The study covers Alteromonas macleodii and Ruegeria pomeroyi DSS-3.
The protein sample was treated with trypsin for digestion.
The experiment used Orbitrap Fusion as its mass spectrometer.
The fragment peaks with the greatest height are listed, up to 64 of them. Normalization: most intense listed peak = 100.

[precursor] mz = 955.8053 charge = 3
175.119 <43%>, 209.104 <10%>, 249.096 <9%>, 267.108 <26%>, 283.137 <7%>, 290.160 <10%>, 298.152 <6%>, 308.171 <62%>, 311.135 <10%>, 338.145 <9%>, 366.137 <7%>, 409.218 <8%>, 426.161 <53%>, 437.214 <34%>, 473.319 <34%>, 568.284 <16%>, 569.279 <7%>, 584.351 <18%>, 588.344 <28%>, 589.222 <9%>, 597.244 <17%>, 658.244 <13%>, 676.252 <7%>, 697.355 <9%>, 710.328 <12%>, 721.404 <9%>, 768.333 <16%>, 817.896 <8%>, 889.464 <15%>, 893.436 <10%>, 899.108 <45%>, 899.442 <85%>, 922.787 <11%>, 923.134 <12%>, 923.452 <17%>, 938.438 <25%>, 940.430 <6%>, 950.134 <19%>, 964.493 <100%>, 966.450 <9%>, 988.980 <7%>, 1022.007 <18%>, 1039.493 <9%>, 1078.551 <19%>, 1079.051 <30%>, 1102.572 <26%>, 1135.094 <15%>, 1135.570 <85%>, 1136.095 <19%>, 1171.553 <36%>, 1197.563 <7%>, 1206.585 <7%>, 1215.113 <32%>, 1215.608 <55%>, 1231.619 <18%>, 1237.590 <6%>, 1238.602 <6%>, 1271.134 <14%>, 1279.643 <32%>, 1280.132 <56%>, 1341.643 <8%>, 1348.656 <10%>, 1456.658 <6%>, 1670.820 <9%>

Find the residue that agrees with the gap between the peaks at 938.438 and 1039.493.
The interval measures 101.055 and matches threonine (T), residue mass 101.048.

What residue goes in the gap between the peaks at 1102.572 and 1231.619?
Peak-to-peak difference 129.047; matches glutamate (E), residue mass 129.043.

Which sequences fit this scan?
1) VAHEC(cam)ILDTRPLNDEGGVSVDDVAKR, probability 99%

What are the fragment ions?
964.493 [y18^2], 899.442 [y24^3+i], 308.171 [b3], 1215.608 [y22^2+i], 899.108 [y24^3], 175.119 [y1], 437.214 [b4], 473.319 [y4], 1279.643 [y23^2], 1215.113 [y22^2], 1079.051 [y20^2+i], 588.344 [y5], 1102.572 [y11], 267.108 [int HE], 938.438 [b8], 950.134 [prec-17^3], 1078.551 [y20^2], 1231.619 [y12], 1022.007 [y19^2], 597.244 [b5], 1135.094 [y21^2], 889.464 [y8], 710.328 [b6], 922.787 [y25^3], 209.104 [int AH], 290.160 [b3-18], 1039.493 [b9], 1670.820 [y16], 338.145 [int AHE], 249.096 [int HE-18], 409.218 [a4], 817.896 [b14^2], 1206.585 [y22-17^2], 988.980 [b18^2], 1237.590 [b23-18^2]